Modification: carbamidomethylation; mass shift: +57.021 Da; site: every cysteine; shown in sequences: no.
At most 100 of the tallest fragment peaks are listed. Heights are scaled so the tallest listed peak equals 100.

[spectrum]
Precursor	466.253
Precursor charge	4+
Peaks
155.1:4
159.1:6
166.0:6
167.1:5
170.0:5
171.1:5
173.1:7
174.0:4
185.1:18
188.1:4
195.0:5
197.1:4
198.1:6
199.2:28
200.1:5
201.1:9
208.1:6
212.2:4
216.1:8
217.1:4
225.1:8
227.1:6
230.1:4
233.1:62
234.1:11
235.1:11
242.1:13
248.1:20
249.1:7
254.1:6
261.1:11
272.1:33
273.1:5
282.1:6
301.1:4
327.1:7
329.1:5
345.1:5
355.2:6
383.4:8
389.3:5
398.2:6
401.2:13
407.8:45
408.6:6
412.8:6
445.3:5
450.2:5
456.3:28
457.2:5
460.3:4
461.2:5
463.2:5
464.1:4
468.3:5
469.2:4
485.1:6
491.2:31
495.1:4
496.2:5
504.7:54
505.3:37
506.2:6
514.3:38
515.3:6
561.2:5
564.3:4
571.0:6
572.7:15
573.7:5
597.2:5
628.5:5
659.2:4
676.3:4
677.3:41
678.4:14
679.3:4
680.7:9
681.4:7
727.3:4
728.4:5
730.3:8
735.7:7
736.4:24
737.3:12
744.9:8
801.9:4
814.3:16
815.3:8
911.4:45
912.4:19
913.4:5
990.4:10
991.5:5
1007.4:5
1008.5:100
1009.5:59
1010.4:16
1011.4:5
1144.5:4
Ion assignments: 185.1 y1, 272.1 y2, 401.2 y3, 201.1 y3^2, 514.3 y4, 677.3 y5, 814.3 y6, 407.8 y6^2, 911.4 y7, 456.3 y7^2, 1008.5 y8, 504.7 y8^2, 1144.5 y9, 572.7 y9^2, 680.7 y11^2, 744.9 y12^2, 261.1 b2, 990.4 y8-H2O, 233.1 a2, 515.3 y4 iso1, 678.4 y5 iso1, 815.3 y6 iso1, 912.4 y7 iso1, 1009.5 y8 iso1
Best match: FIIQSEK(+8.01)PPHYLESR(+10.01) 0.99
Elemental formula: C73[13C]12H130N16[15N]6O24
Calculated monoisotopic mass: 1860.9853 Da
Explained intensity: 55%
Cleavages seen: 12 of 14
Protein match: Insulin-degrading enzyme (IDE, P14735)
Protein positions: 848-862
Neutral mass: 1860.983 Da

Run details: The sample material stems from Homo sapiens. Spectra from Orbitrap Fusion. Fragment tolerance: 0.5 m/z.